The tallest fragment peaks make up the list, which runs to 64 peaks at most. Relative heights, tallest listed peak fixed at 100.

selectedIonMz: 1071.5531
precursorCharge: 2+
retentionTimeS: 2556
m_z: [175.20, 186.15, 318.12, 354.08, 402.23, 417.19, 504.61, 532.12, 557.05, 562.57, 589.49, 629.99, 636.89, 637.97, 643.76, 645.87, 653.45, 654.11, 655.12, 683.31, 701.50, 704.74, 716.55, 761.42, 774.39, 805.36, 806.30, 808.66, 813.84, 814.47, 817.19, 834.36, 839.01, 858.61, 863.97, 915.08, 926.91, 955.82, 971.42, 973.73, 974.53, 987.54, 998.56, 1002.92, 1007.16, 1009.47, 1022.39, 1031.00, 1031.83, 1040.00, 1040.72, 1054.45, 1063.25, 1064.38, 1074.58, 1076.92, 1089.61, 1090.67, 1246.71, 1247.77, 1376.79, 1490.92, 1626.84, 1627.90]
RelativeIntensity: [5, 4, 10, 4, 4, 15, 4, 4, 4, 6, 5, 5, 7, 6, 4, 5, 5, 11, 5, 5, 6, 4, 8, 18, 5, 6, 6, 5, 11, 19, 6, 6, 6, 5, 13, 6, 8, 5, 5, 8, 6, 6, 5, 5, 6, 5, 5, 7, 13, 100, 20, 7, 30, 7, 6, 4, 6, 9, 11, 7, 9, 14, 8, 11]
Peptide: AVM[Oxidation]VVHNETATGVTSNIGAVR (prob. 99%)
Mods: oxidation on M3; Formula: C89H152N28O31S; Precursor mass error: +0.8 ppm; Intensity explained: 20%; Backbone bonds with an ion: 11 of 20; Measured neutral mass: 2141.092 Da
Peak assignments:
y1	175.20
y4	402.23
y7	716.55
y10	973.73
y11	1074.58
y13	1246.71
y16	1626.84
y16^2	813.84
b3	318.12
b4	417.19
b6	653.45
b16	1627.90
y10 iso1	974.53
y13 iso1	1247.77

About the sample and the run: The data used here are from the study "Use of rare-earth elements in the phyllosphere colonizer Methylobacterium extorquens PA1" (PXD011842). Source species: Methylorubrum extorquens PA1. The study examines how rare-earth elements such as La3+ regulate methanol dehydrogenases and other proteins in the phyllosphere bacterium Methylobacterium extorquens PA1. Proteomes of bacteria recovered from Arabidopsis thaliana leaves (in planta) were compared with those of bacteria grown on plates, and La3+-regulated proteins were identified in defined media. Conditions of this sample: strain: PA1; material: bacterial cells. Proteins were proteolysed with trypsin. Instrument: Orbitrap Fusion, HCD. Fragment m/z values are accurate only to about 0.5.